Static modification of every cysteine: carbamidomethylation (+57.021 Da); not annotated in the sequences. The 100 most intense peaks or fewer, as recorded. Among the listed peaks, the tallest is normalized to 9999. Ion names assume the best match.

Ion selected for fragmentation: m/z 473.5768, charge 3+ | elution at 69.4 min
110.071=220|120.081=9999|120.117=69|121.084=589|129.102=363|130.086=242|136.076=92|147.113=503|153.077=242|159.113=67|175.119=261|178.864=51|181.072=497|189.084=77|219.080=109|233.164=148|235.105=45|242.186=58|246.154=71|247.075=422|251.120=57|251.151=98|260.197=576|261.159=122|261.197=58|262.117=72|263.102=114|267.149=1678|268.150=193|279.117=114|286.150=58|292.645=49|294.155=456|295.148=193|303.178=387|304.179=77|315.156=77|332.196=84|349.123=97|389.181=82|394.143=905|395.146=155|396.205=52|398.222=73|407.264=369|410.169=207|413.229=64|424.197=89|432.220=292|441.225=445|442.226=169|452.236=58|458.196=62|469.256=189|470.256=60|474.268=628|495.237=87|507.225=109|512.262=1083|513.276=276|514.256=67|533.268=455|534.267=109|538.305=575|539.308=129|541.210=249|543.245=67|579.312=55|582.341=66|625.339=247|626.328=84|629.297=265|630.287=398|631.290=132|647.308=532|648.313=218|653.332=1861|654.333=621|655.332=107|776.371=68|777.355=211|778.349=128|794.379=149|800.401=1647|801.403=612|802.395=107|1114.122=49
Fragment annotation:
mz,ion
175.12,y1 +R
303.18,y2 +Q
432.22,y3 +E
533.27,y4 +T
647.31,y5 +N
794.38,y6 +F
181.07,b1 +(carb)-H
294.16,b2 +I
441.23,b3 +F
512.26,b4 +A
625.34,b5 +L
286.15,y2-NH3
629.30,y5-H2O
630.29,y5-NH3
315.16,y5-H2O^2
776.37,y6-H2O
777.36,y6-NH3
389.18,y6-NH3^2
153.08,a1
413.23,a3
233.16,internal IF-CO
261.16,internal IF
262.12,internal FN
332.20,internal IFA
110.07,imm H
120.08,imm F
121.08,imm F+i
304.18,y2+i
442.23,b3+i
534.27,y4+i
631.29,y5-NH3+i
648.31,y5+i
Possible identities:
* (carb)-HIFALFNTEQR - 90%
Modifications: carbamylation on the N-terminus | Elemental formula: C64H95N19O18 | Precursor mass error: -1.2 ppm | Bond coverage: 10 of 10 | Observed mass: 1417.709 Da | Stretches of unproven order: none

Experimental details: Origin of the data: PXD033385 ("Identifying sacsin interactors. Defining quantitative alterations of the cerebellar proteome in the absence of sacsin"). Species listed for the study: Homo sapiens and Mus musculus. Recorded for this sample: strain: C57BL/6; material: cerebellum; genotype: wild type; extract: whole tissue lysate (8 M urea); method: Orbitrap Exploris 480. Proteins were digested with trypsin. Fragmentation was carried out by HCD.